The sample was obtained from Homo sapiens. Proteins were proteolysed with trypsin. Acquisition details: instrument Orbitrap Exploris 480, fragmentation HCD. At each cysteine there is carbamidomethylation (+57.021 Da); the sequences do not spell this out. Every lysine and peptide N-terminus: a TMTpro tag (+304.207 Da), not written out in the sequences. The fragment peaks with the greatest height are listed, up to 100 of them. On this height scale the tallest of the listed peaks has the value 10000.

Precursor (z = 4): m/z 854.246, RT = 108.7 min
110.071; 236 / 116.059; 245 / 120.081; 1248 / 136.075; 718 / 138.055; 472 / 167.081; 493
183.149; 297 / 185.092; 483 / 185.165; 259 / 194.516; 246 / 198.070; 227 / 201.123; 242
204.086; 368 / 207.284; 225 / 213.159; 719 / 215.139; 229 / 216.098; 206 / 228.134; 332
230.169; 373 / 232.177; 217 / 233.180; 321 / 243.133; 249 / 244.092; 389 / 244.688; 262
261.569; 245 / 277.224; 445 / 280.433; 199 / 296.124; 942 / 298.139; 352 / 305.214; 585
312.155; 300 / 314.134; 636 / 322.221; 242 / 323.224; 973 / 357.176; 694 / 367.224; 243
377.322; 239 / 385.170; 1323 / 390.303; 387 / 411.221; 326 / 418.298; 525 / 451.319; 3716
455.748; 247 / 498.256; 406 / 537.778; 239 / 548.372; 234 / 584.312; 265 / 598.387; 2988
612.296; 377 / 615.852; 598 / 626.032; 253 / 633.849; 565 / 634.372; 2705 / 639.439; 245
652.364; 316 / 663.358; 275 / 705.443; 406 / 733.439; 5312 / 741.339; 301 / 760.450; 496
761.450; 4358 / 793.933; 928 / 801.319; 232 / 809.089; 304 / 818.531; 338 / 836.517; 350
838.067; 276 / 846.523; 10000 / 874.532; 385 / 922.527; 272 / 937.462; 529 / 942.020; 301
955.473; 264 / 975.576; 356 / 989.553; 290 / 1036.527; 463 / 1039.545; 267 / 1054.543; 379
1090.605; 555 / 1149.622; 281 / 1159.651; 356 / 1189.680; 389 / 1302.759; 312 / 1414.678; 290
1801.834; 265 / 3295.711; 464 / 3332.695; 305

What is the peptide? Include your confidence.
{"ITDVIPSEAINELTVLVLVN[Deamidated]TIYFK": "99%"}

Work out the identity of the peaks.
451.319 (y1) | 598.387 (y2) | 761.450 (y3) | 874.532 (y4) | 975.576 (y5) | 1090.605 (y6) | 1189.680 (y7) | 1302.759 (y8) | 418.298 (b1) | 634.372 (b3) | 733.439 (b4) | 846.523 (b5) | 1159.651 (b8) | 390.303 (a1) | 705.443 (a4) | 818.531 (a5) | 167.081 (internal PS-H2O) | 185.092 (internal PS) | 185.165 (internal VI-CO) | 201.123 (internal TV) | 213.159 (internal VI) | 215.139 (internal LT) | 216.098 (internal NE-CO) | 228.134 (internal IN) | 243.133 (internal EL) | 244.092 (internal NE) | 296.124 (internal PSE-H2O) | 314.134 (internal PSE) | 357.176 (internal INE) | 385.170 (internal PSEA) | 498.256 (internal PSEAI) | 612.296 (internal PSEAIN) | 120.081 (immonium F) | 136.075 (immonium Y) | 305.214 (tag ion)

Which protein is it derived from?
Antithrombin-III (SERPINC1, P01008), residues 230 to 254.